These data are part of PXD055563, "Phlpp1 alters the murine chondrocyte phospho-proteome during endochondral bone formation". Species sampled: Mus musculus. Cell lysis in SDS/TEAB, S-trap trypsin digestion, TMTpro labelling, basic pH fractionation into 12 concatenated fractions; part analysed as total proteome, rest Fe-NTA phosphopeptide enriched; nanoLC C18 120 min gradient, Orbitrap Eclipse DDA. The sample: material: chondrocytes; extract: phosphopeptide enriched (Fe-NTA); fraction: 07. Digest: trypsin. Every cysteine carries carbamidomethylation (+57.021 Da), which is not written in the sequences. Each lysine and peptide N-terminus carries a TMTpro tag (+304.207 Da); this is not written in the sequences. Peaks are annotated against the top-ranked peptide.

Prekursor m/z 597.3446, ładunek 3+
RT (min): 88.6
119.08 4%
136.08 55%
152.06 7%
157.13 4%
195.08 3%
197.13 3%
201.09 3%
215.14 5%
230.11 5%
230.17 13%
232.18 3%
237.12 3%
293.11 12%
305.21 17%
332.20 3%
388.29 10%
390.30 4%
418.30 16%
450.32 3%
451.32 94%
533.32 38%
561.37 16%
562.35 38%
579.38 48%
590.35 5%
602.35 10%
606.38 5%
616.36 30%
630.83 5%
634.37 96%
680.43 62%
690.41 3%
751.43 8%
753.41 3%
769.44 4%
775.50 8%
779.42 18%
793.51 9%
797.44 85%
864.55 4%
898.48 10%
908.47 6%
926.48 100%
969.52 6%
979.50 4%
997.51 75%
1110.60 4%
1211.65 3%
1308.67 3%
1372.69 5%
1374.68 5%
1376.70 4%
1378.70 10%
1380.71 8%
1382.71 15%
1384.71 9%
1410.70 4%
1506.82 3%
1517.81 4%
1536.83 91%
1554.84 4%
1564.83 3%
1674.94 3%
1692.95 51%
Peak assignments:
Imm-Y 136.08
LT-H2O internal 197.13
EA internal 201.09
LT internal 215.14
TQ internal 230.11
YE internal 293.11
whole tag 305.21
y3-NH3^2+ 332.20
a1 390.30
b1 418.30
y1 451.32
b2 533.32
y2-H2O 561.37
y2-NH3 562.35
y2 579.38
a3 606.38
b3-H2O 616.36
b3 634.37
y3 680.43
a4 769.44
y4-H2O 775.50
b4-H2O 779.42
y4 793.51
b4 797.44
y5 864.55
a5 898.48
b5-H2O 908.47
b5 926.48
a6 969.52
b6-H2O 979.50
b6 997.51
b7 1110.60
b8 1211.65
Putative peptide: LDTYEALTQK
Certainty: 99%
Could also be: none in contention
Modified residues: only the fixed ones | Elemental formula: C68[13C]14H134N14[15N]4O25 | Calculated mass: 1789.0119 Da | Mass error: +0.1 ppm | Share of listed intensity explained: 74% | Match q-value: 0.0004 | Taxon: Mus musculus | Precursor neutral mass: 1789.012 Da | Order taken from the database: none